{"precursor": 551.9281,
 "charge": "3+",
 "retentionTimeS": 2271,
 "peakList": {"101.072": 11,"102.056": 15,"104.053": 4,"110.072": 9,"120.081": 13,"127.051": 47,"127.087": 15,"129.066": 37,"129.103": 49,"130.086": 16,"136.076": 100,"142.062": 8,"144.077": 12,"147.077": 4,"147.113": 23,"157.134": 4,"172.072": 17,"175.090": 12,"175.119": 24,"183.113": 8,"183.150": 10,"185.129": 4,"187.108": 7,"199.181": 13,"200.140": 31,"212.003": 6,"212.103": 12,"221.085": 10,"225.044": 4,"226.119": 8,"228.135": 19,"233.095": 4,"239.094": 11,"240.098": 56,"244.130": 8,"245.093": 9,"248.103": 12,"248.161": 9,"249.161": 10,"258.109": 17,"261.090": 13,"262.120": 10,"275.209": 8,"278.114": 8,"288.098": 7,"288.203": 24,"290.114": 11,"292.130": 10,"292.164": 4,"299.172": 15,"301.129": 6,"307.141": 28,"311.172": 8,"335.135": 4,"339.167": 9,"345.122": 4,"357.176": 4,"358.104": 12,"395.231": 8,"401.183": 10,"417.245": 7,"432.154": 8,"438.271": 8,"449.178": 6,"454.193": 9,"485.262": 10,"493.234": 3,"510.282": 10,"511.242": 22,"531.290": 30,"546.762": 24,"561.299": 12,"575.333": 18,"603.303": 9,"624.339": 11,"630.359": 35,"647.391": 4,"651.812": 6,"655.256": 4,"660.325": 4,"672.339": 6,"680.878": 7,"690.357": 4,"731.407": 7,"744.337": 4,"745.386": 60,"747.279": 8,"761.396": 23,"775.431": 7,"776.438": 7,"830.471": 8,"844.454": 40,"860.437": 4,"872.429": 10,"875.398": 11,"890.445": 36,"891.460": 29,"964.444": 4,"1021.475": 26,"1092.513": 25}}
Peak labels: 102.056 [immonium E], 104.053 [immonium M], 110.072 [immonium H], 129.103 [y1-H2O], 130.086 [y1-NH3], 136.076 [immonium Y], 144.077 [a1], 147.113 [y1], 172.072 [b1], 275.209 [y2], 299.172 [int NLA], 307.141 [a2], 335.135 [b2], 432.154 [b3-NH3], 438.271 [y3], 449.178 [b3], 511.242 [y8^2], 546.762 [y9^2], 575.333 [y4], 603.303 [y10^2], 651.812 [y11-NH3^2], 660.325 [y11^2], 690.357 [y5], 761.396 [y6], 872.429 [y7-H2O], 890.445 [y7], 1021.475 [y8], 1092.513 [y9]
Top hit: [+57.0215]-NYNLAMEADHYKK - strong
PTMs: carbamidomethylation on the N-terminus | Monoisotopic mass: 1652.7617 Da | Bond coverage: 12 of 12 | From protein: Spore coat protein CotB (cotB, Q18C29) | Measured neutral mass: 1652.762 Da | Stretches of unproven order: none

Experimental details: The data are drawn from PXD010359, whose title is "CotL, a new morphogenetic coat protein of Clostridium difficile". The sample material stems from Clostridioides difficile 630. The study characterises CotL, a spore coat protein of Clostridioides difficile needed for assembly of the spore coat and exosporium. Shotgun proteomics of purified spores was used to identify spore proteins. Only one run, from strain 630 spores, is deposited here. Experimental condition: strain: 630; material: spores; extract: total spore proteins, urea 8 M. Enzyme: trypsin. Spectra were recorded on Q Exactive HF using HCD fragmentation.